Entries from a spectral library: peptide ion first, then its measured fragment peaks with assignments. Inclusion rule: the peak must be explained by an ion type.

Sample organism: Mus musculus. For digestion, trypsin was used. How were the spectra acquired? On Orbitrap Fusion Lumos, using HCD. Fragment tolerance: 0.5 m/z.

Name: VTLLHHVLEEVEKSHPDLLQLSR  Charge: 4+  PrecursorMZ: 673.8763
173.17	25	a2
175.18	9	y1
201.12	24	b2
296.19	29	b3-H2O
314.22	8	b3
351.07	8	b6^2+
400.72	13	b7^2+
457.59	15	b8^2+
471.27	30	y8^2+
503.36	16	y4
521.99	13	b9^2+
551.18	11	y14^3+
586.46	20	b10^2+
594.15	13	y15^3+
669.68	68	precursor-H2O^4+
710.63	33	y18^3+
756.27	72	y19^3+
826.00	34	y14^2+
831.69	100	y21^3+
865.38	88	y22^3+
890.67	34	y15^2+
941.56	23	y8
947.22	37	y16^2+
996.73	16	y17^2+
1065.42	29	y18^2+
1078.74	6	y9
Probability correct: 99%